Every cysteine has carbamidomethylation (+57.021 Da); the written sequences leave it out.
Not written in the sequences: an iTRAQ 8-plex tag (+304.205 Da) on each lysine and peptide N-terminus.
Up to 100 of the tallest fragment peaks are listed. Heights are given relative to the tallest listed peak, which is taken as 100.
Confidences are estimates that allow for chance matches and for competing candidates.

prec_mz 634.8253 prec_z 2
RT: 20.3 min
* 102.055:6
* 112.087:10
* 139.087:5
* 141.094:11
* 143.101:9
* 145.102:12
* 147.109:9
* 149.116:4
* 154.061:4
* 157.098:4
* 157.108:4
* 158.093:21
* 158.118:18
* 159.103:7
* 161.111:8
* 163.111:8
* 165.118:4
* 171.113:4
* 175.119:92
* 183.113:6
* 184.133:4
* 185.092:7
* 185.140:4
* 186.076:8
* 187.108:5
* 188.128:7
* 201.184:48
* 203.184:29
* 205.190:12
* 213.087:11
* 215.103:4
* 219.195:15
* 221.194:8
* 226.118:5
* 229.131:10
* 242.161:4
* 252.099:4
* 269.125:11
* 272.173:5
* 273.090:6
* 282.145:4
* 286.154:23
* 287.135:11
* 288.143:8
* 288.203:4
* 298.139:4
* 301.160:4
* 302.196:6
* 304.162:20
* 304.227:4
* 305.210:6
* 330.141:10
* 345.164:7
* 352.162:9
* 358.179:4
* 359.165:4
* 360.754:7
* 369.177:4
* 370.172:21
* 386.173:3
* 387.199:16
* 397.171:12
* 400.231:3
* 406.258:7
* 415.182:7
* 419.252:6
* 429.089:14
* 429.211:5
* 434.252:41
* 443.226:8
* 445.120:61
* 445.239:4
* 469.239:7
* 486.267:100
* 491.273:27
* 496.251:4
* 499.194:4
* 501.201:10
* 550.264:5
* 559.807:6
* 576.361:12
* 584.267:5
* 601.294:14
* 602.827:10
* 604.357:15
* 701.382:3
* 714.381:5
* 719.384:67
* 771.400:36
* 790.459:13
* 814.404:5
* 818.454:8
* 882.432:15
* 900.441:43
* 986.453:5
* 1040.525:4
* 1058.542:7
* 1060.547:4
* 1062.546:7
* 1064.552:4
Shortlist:
1. EGLDVM(ox)ER (secure)
Mods: oxidation on M6
Molecular formula: C45[13C]7H89N14[15N]O19S
Error: -1.9 ppm
Matched intensity: 46%
Cleavages seen: 7 of 7
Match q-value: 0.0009
Measured neutral mass: 1267.636 Da
Residues whose order the peaks leave open: none
Labelled peaks: 175.119 (y(1)), 304.162 (y(2)), 550.264 (y(4)), 434.252 (b(1)), 491.273 (b(2)), 604.357 (b(3)), 719.384 (b(4)), 818.454 (b(5)), 157.108 (y(1)-H2O), 158.093 (y(1)-NH3), 286.154 (y(2)-H2O), 287.135 (y(2)-NH3), 387.199 (y(3)-CH4SO), 486.267 (y(4)-CH4SO), 601.294 (y(5)-CH4SO), 714.381 (y(6)-CH4SO), 771.400 (y(7)-CH4SO), 701.382 (b(4)-H2O), 406.258 (a(1)), 576.361 (a(3)), 790.459 (a(5)), 602.827 (prec-CH4SO(2+)), 102.055 (immonium E), 112.087 (immonium R-NH3), 305.210 (tag ion)

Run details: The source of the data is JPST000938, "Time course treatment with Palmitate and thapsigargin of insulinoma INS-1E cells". Organism(s): Rattus rattus. Recorded for this sample: material: INS-1E insulinoma cells; strain: INS-1E. Peptides were generated by digestion with trypsin. Instrument = LTQ Orbitrap Velos; fragmentation = HCD.